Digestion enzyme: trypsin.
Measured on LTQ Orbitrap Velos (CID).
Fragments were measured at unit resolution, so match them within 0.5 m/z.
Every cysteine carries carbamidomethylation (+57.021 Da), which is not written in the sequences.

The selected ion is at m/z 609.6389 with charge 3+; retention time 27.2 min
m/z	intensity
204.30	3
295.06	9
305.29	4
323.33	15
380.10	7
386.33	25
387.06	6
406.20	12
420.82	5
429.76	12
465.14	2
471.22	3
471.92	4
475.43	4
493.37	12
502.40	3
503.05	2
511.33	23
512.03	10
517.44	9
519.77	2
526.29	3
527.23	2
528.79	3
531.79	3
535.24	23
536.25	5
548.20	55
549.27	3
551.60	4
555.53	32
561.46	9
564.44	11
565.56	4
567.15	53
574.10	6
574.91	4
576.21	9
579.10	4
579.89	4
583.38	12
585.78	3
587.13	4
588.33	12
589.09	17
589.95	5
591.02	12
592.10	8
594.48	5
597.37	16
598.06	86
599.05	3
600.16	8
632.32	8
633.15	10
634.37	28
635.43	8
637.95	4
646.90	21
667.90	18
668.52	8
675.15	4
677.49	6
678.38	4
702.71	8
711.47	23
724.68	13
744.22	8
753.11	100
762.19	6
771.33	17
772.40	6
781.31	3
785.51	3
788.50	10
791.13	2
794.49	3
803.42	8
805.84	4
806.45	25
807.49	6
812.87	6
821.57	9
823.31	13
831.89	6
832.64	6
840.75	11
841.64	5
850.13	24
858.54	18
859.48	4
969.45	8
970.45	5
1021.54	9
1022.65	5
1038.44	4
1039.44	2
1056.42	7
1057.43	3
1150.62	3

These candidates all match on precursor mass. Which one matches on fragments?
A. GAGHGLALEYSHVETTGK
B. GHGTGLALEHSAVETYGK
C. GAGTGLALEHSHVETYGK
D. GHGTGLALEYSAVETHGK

Selected: A, GAGHGLALEYSHVETTGK. Count the b and y ions that match: 34 for A, 6 for B, 9 for C and 7 for D.

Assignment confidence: very strong, 99%
Interpreted peaks: b4 323.33, b5 380.10, y7++ 386.33, y4 406.20, y8++ 429.76, b6 493.37, y9++ 511.33, b11++ 528.79, y5 535.24, y5 iso1 536.25, y15+++ 548.20, b7 564.44, b7 iso1 565.56, y16+++ 567.15, y10++ 576.21, b12-H2O++ 588.33, y17+++ 591.02, b12++ 597.37, y11++ 632.32, y6 634.37, y6 iso1 635.43, b13++ 646.90, y12++ 667.90, b8 677.49, b8 iso1 678.38, b14++ 711.47, y13++ 724.68, y14++ 753.11, y7 771.33, y7 iso1 772.40, b16-H2O++ 803.42, b9 806.45, b9 iso1 807.49, y15++ 821.57, y16++ 850.13, y8 858.54, y8 iso1 859.48, b10 969.45, b10 iso1 970.45, y9 1021.54, y9 iso1 1022.65, b11 1056.42, b11 iso1 1057.43, y10 1150.62